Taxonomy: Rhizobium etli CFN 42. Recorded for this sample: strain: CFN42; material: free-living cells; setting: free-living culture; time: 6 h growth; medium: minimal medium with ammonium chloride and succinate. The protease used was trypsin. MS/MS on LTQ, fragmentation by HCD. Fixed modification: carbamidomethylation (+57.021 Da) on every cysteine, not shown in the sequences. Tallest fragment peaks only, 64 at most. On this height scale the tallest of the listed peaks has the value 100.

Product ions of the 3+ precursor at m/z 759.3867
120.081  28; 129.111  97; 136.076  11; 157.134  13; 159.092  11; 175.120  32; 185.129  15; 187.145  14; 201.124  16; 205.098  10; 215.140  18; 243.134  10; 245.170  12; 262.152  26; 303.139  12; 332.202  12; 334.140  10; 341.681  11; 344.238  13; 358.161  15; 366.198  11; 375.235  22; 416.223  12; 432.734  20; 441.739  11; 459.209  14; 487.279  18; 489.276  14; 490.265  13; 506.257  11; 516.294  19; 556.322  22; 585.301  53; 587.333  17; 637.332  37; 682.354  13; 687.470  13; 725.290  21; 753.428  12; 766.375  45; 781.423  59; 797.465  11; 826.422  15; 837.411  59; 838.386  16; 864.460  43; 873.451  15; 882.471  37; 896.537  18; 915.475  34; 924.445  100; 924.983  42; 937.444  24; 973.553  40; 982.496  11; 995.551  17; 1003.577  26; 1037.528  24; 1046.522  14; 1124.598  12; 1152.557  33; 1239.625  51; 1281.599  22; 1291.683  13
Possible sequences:
* RLAEDPVTLEDLSAEFDISR (99%)
Monoisotopic mass: 2275.1332 Da; Intensity explained: 60%; Protein: RNA polymerase sigma factor RpoH (rpoH1, Q2K4Y1); Protein's organism: Rhizobium etli; Neutral mass: 2275.138 Da
Assignments:
| m/z | ion |
|---|---|
| 175.12 | y(1) |
| 262.15 | y(2) |
| 375.24 | y(3) |
| 490.27 | y(4) |
| 637.33 | y(5) |
| 766.38 | y(6) |
| 837.41 | y(7) |
| 924.45 | y(8) |
| 1037.53 | y(9) |
| 1152.56 | y(10) |
| 1281.60 | y(11) |
| 585.30 | b(5) |
| 682.35 | b(6) |
| 341.68 | b(6)++ |
| 781.42 | b(7) |
| 882.47 | b(8) |
| 441.74 | b(8)++ |
| 995.55 | b(9) |
| 1124.60 | b(10) |
| 1239.63 | b(11) |
| 864.46 | b(8)-H2O |
| 432.73 | b(8)-H2O++ |
| 489.28 | b(9)-H2O++ |
| 753.43 | a(7) |
| 157.13 | internal LA-CO |
| 185.13 | internal LA |
| 187.15 | internal TL-CO |
| 201.12 | internal VT |
| 215.14 | internal TL |
| 243.13 | internal LE |
| 358.16 | internal LED |
| 459.21 | internal TLED |
| 120.08 | imm F |